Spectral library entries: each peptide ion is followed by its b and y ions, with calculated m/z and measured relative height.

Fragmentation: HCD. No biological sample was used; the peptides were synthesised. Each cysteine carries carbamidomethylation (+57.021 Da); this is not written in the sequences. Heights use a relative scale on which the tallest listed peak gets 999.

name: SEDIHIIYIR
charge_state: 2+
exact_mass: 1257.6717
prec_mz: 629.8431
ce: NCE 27
mz_values: [175.119, 217.082, 288.203, 332.109, 348.172, 407.750, 445.193, 451.266, 464.292, 486.245, 521.806, 564.350, 582.252, 586.327, 677.434, 695.336, 808.420, 814.493, 927.577, 971.483, 1042.604, 1084.567]
intensity_values: [231, 195, 86, 902, 6, 941, 104, 375, 480, 5, 483, 907, 536, 91, 999, 346, 136, 933, 78, 72, 166, 34]
annotation: ["y1", "b2", "y2", "b3", "b6++", "y6++", "b4", "y3", "y7++", "b8++", "y8++", "y4", "b5", "y9++", "y5", "b6", "b7", "y6", "y7", "b8", "y8", "b9"]

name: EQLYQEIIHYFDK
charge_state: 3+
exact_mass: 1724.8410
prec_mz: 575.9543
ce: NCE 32
mz_values: [147.113, 258.108, 262.140, 355.169, 371.193, 409.208, 411.711, 468.253, 532.774, 534.256, 572.271, 596.803, 662.314, 678.335, 709.330, 734.877, 791.357, 798.906, 822.414, 935.499, 1064.541, 1192.600, 1355.663]
intensity_values: [338, 732, 360, 222, 193, 384, 171, 153, 297, 258, 677, 489, 15, 999, 976, 415, 31, 10, 702, 437, 727, 195, 40]
annotation: ["y1", "b2", "y2", "y5++", "b3", "y3", "y6++", "y7++", "y8++", "b4", "y4", "y9++", "b5", "y10++", "y5", "y11++", "b6", "y12++", "y6", "y7", "y8", "y9", "y10"]

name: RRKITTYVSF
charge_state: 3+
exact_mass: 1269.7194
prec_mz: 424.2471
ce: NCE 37
mz_values: [157.108, 166.086, 221.156, 253.118, 277.698, 313.210, 328.222, 378.746, 441.304, 460.277, 509.811, 553.327, 756.484, 919.547]
intensity_values: [12, 999, 20, 394, 5, 25, 20, 167, 7, 747, 251, 68, 45, 72]
annotation: ["b2++", "y1", "b3++", "y2", "b4++", "b2", "b5++", "b6++", "b3", "b7++", "b8++", "b9++", "b6", "b7"]

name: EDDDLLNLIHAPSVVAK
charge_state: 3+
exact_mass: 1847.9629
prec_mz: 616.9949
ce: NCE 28
mz_values: [147.113, 159.113, 218.150, 245.077, 317.218, 404.737, 461.279, 475.131, 517.821, 574.843, 600.372, 631.385, 671.409, 687.927, 745.440, 802.954, 808.468, 860.467, 921.552]
intensity_values: [92, 21, 59, 50, 34, 173, 98, 26, 141, 607, 102, 999, 113, 277, 183, 200, 213, 79, 34]
annotation: ["y1", "y3++", "y2", "b2", "y3", "y8++", "y9++", "b4", "y10++", "y11++", "y6", "y12++", "y7", "y13++", "y14++", "y15++", "y8", "y16++", "y9"]

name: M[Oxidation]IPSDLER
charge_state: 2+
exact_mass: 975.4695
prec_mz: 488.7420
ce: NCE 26
mz_values: [175.119, 261.127, 358.180, 358.682, 415.224, 417.246, 532.273, 560.238, 619.305, 716.357, 829.441]
intensity_values: [17, 146, 4, 170, 3, 26, 10, 2, 28, 999, 9]
annotation: ["y1", "b2", "b3", "y6++", "y7++", "y3", "y4", "b5", "y5", "y6", "y7"]

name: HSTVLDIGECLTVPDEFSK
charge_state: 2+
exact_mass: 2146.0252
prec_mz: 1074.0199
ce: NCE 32
mz_values: [225.098, 234.145, 381.213, 425.214, 510.256, 538.298, 653.325, 722.336, 766.409, 821.404, 823.431, 922.452, 1381.630, 1425.704, 1609.741]
intensity_values: [264, 96, 113, 86, 160, 253, 249, 999, 71, 195, 65, 86, 119, 84, 85]
annotation: ["b2", "y2", "y3", "b4", "y4", "b5", "b6", "y6", "b7", "y7", "b8", "y8", "y12", "b13", "y14"]

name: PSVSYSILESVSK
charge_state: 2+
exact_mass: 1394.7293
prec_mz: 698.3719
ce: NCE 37
mz_values: [147.113, 185.092, 234.145, 284.160, 333.213, 371.193, 420.245, 534.256, 549.288, 621.288, 662.372, 734.372, 775.456, 862.488, 1025.551, 1112.583, 1211.652, 1298.684]
intensity_values: [234, 999, 443, 235, 126, 194, 477, 24, 254, 44, 323, 40, 93, 228, 145, 239, 97, 131]
annotation: ["y1", "b2", "y2", "b3", "y3", "b4", "y4", "b5", "y5", "b6", "y6", "b7", "y7", "y8", "y9", "y10", "y11", "y12"]

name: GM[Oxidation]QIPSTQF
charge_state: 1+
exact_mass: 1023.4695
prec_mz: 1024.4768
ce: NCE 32
mz_values: [205.064, 294.145, 333.123, 395.193, 446.207, 482.225, 543.260, 579.277, 692.361, 731.339]
intensity_values: [204, 131, 676, 111, 167, 40, 65, 999, 57, 21]
annotation: ["b2", "y2", "b3", "y3", "b4", "y4", "b5", "y5", "y6", "b7"]

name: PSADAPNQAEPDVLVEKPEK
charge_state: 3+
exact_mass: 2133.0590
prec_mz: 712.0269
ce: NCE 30
mz_values: [147.113, 185.092, 187.108, 256.129, 371.156, 373.208, 421.753, 442.193, 471.287, 501.303, 539.246, 577.327, 630.346, 729.414, 842.498, 846.944, 852.385, 882.462, 941.567, 975.494, 981.427, 994.484, 1056.594, 1153.646, 1193.507, 1282.689, 1292.575, 1353.726]
intensity_values: [265, 313, 97, 157, 242, 702, 68, 752, 99, 355, 65, 800, 303, 430, 370, 334, 205, 126, 248, 125, 327, 112, 151, 999, 123, 192, 91, 93]
annotation: ["y1", "b2", "y3++", "b3", "b4", "y3", "y7++", "b5", "y8++", "y4", "b6", "y10++", "y5", "y6", "y7", "y15++", "b9", "y16++", "y8", "y18++", "b10", "b19++", "y9", "y10", "b12", "y11", "b13", "y12"]

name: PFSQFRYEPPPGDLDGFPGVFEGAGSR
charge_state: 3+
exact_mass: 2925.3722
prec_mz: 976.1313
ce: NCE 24
mz_values: [175.119, 245.128, 262.151, 319.172, 332.160, 447.231, 460.219, 488.746, 528.251, 562.280, 576.274, 576.777, 590.791, 607.287, 625.304, 673.830, 702.341, 704.846, 723.342, 759.854, 763.389, 816.396, 822.410, 839.397, 873.910, 879.432, 887.923, 902.420, 926.452, 936.450, 975.955, 976.485, 1024.481, 1052.992, 1055.495, 1102.526, 1123.553, 1152.547, 1180.575, 1249.600, 1295.601, 1298.117, 1341.633, 1408.686, 1518.701, 1580.734, 1677.787, 1803.834, 1950.902]
intensity_values: [3, 10, 2, 7, 5, 16, 6, 153, 10, 16, 11, 44, 2, 3, 31, 9, 7, 2, 37, 34, 7, 30, 7, 6, 35, 25, 33, 70, 7, 142, 183, 999, 7, 5, 114, 9, 11, 19, 32, 4, 23, 3, 10, 8, 5, 4, 7, 3, 10]
annotation: ["y1", "b2", "y2", "y3", "b3", "y5", "b4", "y10++", "b8++", "y11++", "y6", "b9++", "y12++", "b5", "b10++", "b11++", "b12++", "y14++", "y7", "b13++", "b6", "b14++", "y8", "y17++", "b15++", "y9", "y18++", "b16++", "b7", "y19++", "b17++", "y10", "b18++", "b19++", "b8", "b20++", "y11", "b9", "y12", "b10", "y13", "y24++", "y25++", "y14", "b13", "y16", "y17", "b16", "b17"]

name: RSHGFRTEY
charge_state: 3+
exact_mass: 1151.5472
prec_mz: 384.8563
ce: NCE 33
mz_values: [182.081, 191.103, 219.614, 244.140, 293.148, 371.199, 381.199, 421.723, 438.221, 455.214, 486.244, 568.273, 585.289, 715.341, 772.362]
intensity_values: [395, 884, 143, 463, 53, 247, 158, 86, 208, 72, 330, 213, 97, 314, 999]
annotation: ["y1", "b3++", "b4++", "b2", "b5++", "b6++", "b3", "b7++", "b4", "y7++", "b8++", "y4", "b5", "y5", "y6"]

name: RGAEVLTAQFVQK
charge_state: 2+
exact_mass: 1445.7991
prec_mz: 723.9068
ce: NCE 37
mz_values: [147.113, 275.171, 364.208, 374.240, 399.727, 414.210, 513.278, 521.308, 537.291, 626.362, 727.410, 798.447, 926.505, 1073.574, 1172.642]
intensity_values: [304, 192, 165, 135, 62, 62, 62, 49, 61, 288, 318, 338, 999, 577, 231]
annotation: ["y1", "y2", "b7++", "y3", "b8++", "b4", "b5", "y4", "b10++", "b6", "b7", "b8", "b9", "b10", "b11"]

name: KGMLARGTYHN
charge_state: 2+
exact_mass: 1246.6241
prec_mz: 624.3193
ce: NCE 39
mz_values: [133.061, 186.124, 270.120, 317.164, 408.231, 430.248, 558.293, 560.272, 591.252, 657.386, 815.456, 818.390, 931.474, 978.519, 1062.515, 1119.536]
intensity_values: [999, 127, 622, 71, 59, 81, 453, 67, 60, 96, 140, 204, 184, 552, 68, 379]
annotation: ["y1", "b2", "y2", "b3", "b8++", "b4", "b10++", "y10++", "y5", "b6", "b8", "y7", "y8", "b9", "y9", "y10"]